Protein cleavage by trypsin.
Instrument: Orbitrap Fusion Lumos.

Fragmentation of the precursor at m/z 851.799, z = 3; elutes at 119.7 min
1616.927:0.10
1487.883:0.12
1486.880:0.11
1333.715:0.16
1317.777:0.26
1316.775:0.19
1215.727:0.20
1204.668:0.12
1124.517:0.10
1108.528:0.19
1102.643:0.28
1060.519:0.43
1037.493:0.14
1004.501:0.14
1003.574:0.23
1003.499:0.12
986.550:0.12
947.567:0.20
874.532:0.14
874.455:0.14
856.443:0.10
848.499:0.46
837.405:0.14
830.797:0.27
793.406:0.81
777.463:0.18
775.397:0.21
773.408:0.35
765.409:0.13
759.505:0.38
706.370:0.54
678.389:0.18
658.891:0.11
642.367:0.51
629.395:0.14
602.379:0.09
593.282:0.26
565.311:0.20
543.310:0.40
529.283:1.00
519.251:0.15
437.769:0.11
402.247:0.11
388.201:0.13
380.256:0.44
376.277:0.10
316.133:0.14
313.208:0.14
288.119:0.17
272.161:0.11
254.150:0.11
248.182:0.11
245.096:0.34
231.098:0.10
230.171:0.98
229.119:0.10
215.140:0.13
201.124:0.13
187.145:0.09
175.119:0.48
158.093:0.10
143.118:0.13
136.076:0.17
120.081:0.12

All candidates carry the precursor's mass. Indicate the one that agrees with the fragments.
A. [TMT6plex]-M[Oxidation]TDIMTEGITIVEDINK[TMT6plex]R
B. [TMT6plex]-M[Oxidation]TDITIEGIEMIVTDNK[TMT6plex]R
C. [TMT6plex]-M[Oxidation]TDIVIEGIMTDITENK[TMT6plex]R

A, that is, [TMT6plex]-M[Oxidation]TDIMTEGITIVEDINK[TMT6plex]R.

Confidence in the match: confident, 99%
Explained peaks: y1-NH3 = 158.093 | y1 = 175.119 | intact tag = 230.171 | internal GIT-H2O = 254.150 | internal GIT = 272.161 | internal TEG = 288.119 | y4++ = 380.256 | y5++ = 437.769 | b3-CH4SO = 529.283 | y7-NH3++ = 543.310 | b3 = 593.282 | y3-NH3 = 629.395 | b4-CH4SO = 642.367 | y9++ = 658.891 | b4 = 706.370 | y4 = 759.505 | b5-CH4SO = 773.408 | b5 = 837.405 | b6-CH4SO = 874.455 | y5 = 874.532 | y6-NH3 = 986.550 | b7-CH4SO = 1003.499 | y6 = 1003.574 | b7-CH4SO iso1 = 1004.501 | b8-CH4SO = 1060.519 | y7 = 1102.643 | b8 = 1124.517 | y8 = 1215.727 | y9 = 1316.775 | y9 iso1 = 1317.777 | y11 = 1486.880 | y11 iso1 = 1487.883
Likely also present: [TMT6plex]-QGQYSPM[Oxidation]AIEEQVAVIYAGVR [z=3] - y4 = 402.247 | y5 = 565.311 | y6 = 678.389 | y7 = 777.463 | b5 = 793.406 | y8 = 848.499 | y9 = 947.567 | b7 = 1037.493 | b8 = 1108.528 | y11 = 1204.668 | y12 = 1333.715